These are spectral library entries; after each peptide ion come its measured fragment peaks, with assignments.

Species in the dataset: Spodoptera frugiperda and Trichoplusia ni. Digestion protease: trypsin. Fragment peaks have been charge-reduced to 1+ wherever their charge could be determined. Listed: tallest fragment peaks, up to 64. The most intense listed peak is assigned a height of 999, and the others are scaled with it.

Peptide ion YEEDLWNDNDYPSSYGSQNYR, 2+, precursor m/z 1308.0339
136.078	149	Imm-Y
159.094	117	Imm-W
163.063	17	?
175.122	86	y1+
229.122	17	?
241.082	21	internal EE-H2O
245.077	40	internal ED
259.093	20	internal EE
265.118	123	a2+
284.102	17	?
293.114	210	b2+
300.171	36	internal LW
301.134	21	?
333.181	16	?
338.183	59	y2+
356.110	55	internal EED-H2O
358.162	43	internal EDL
361.178	30	?
374.120	54	internal EED
415.199	23	internal DLW
422.157	58	b3+
435.199	25	y3-NH3+
441.198	26	?
452.226	69	y3+
459.150	30	internal NDND
459.212	18	?
469.195	25	?
487.204	31	internal EEDL
519.173	30	b4-H2O+
521.228	23	?
526.229	20	?
537.183	127	b4+
580.285	46	y4+
605.255	26	?
622.276	68	a5+
628.191	30	?
632.256	17	b5-H2O+
645.215	19	?
650.269	48	b5+
667.316	55	y5+
673.281	18	?
678.243	35	?
707.309	33	y6-NH3+
724.338	258	y6+
792.358	20	?
836.347	45	b6+
887.402	132	y7+
950.386	17	b7+
974.435	113	y8+
984.389	18	?
1061.467	81	y9+
1140.501	102	y10-H2O+
1158.518	999	y10+
1243.693	53	?
1277.462	18	b10-NH3+
1303.562	39	y11-H2O+
1321.581	328	y11+
1436.608	69	y12+
1533.621	24	y13-NH3+
1550.651	103	y13+
1665.676	72	y14+
1762.699	43	y15-NH3+
1779.721	147	y15+
1965.808	29	y16+
Assignment confidence: 99%

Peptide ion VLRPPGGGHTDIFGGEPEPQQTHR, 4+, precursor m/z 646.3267
110.072	115	Imm-H
115.087	56	?
120.081	105	Imm-F
129.066	40	?
129.102	33	?
136.076	31	?
147.113	30	?
175.119	151	y1+
185.165	34	a2+
187.071	40	internal GE
198.123	31	internal PQ-CO
199.108	143	internal EP-CO
223.155	63	?
226.119	123	internal PQ
227.102	173	internal EP
233.165	36	?
244.093	36	internal GGE
251.149	58	?
258.109	45	?
304.177	41	?
312.179	42	y2+
354.179	28	internal PQQ
369.261	129	b3+
391.162	30	internal FGGE
413.225	63	y3+
524.262	27	y4-NH3+
541.284	138	y4+
591.823	33	b12-H2O++
592.304	42	?
652.314	33	y5-NH3+
652.319	28	?
669.343	102	y5+
731.357	83	?
734.434	49	b8+
749.370	76	y6-NH3+
753.347	27	?
766.395	999	y6+
791.395	29	?
792.399	42	?
843.494	80	a9+
871.491	93	b9+
875.413	30	?
877.426	57	y7-H2O+
895.438	35	y7+
956.469	99	?
971.508	34	?
972.538	67	b10+
992.490	152	y8+
1042.540	39	?
1069.554	148	b11-H2O+
1087.565	775	b11+
1091.542	62	?
1154.644	46	?
1172.654	172	a12+
1200.648	323	b12+
1319.722	43	a13+
1347.716	108	b13+
1404.739	112	b14+
1433.758	30	a15+
1443.746	51	b15-H2O+
1461.757	218	b15+
1562.807	73	a16+
1572.790	61	b16-H2O+
1590.801	231	b16+
Assignment confidence: 99%

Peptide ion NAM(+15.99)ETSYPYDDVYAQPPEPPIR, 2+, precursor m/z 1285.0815
136.076	40	Imm-Y
138.055	30	?
175.119	64	y1+
186.087	55	b2+
213.087	31	?
219.080	64	internal AM(+15.99)
233.128	31	internal YP-CO
241.129	28	?
259.075	64	internal M(+15.99)E-H2O
261.125	34	internal YP
269.125	56	b3-CH4SO+
277.085	248	internal M(+15.99)E
315.111	27	b3-H2O+
316.095	58	b3-NH3+
324.155	28	internal PPE
333.123	212	b3+
347.135	27	?
348.121	66	internal AM(+15.99)E
358.106	31	?
360.122	131	internal M(+15.99)ET-H2O
376.151	78	internal PYD
378.131	125	internal M(+15.99)ET
398.167	31	b4-CH4SO+
418.172	75	?
422.276	43	?
431.158	38	?
449.166	42	?
451.164	29	?
462.167	118	b4+
465.282	84	y4-NH3+
482.309	852	y4+
491.177	130	internal PYDD
528.173	39	?
545.201	36	b5-H2O+
546.191	35	b5-NH3+
548.179	42	?
562.249	32	?
563.212	59	b5+
565.205	40	?
590.246	70	internal PYDDV
597.196	35	?
614.224	38	?
615.211	36	?
632.236	40	b6-H2O+
650.245	27	b6+
708.404	54	y6+
745.424	31	?
753.308	42	internal PYDDVY
778.273	28	?
788.431	96	y7-NH3+
795.297	26	b7-H2O+
805.456	999	y7+
824.341	26	?
916.497	26	y8-NH3+
933.517	97	y8+
952.402	36	?
1004.555	96	y9+
1167.615	113	y10+
1266.685	93	y11+
1381.712	84	y12+
1496.738	42	y13+
1659.801	29	y14+
1756.854	565	y15+
1920.911	36	?
Assignment confidence: 99%